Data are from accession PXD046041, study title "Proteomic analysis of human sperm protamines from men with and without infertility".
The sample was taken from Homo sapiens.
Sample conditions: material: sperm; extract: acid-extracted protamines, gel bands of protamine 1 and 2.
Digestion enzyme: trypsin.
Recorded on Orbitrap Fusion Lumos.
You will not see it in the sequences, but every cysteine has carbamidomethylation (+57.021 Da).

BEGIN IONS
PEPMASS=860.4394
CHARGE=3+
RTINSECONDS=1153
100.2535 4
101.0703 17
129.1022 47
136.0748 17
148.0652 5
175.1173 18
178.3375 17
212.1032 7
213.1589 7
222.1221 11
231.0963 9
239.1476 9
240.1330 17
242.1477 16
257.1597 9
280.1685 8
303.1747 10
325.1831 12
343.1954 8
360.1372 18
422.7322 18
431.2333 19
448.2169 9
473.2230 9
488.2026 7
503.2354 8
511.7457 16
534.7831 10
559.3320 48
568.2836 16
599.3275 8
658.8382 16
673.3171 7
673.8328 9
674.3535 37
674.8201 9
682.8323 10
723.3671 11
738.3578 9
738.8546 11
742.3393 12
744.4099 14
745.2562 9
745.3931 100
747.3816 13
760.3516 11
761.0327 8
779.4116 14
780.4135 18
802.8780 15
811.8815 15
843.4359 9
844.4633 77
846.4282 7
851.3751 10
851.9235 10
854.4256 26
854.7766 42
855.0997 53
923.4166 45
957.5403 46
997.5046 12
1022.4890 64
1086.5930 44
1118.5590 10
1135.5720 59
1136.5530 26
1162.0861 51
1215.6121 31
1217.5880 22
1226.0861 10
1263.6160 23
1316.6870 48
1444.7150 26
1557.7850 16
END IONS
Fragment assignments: 175.1173: y1+; 303.1747: y2+; 431.2333: y3+; 559.3320: y4+; 280.1685: y4++; 674.3535: y5+; 745.3931: y6+; 844.4633: y7+; 422.7322: y7++; 957.5403: y8+; 1086.5930: y9+; 1215.6121: y10+; 1316.6870: y11+; 658.8382: y11++; 1444.7150: y12+; 1557.7850: y13+; 779.4116: y13++; 997.5046: y17++; 1162.0861: y21++; 1226.0861: y22++; 257.1597: b2+; 673.3171: b7+; 760.3516: b8+; 923.4166: b9+; 1022.4890: b10+; 511.7457: b10++; 1135.5720: b11+; 568.2836: b11++; 1263.6160: b12+; 682.8323: b13++; 811.8815: b15++; 534.7831: y9-H2O++; 1217.5880: y22-NH3++; 239.1476: b2-H2O+; 240.1330: b2-NH3+; 742.3393: b8-H2O+; 503.2354: b10-NH3++; 1118.5590: b11-NH3+; 673.8328: b13-H2O++; 738.3578: b14-H2O++; 738.8546: b14-NH3++; 802.8780: b15-H2O++; 854.4256: precursor-H2O+++; 854.7766: precursor-NH3+++; 213.1589: int(VL); 231.0963: int(TE); 242.1477: int(LQ); 325.1831: int(LQT-H2O); 343.1954: int(LQT); 360.1372: int(TEE); 473.2230: int(TEEL); 101.0703: Imm-Q; 136.0748: Imm-Y
Proposed sequence: KQGGSQSSYVLQTEELVAN[+0.9840]KQQR 0.99
Modified residues: deamidation on N19 | Calculated monoisotopic mass: 2578.2987 Da | Precursor error: -0.9 ppm | Bond coverage: 19 of 22 | Protein match: Semenogelin-1 (SEMG1, P04279) | Organism: Homo sapiens | Observed mass: 2578.296 Da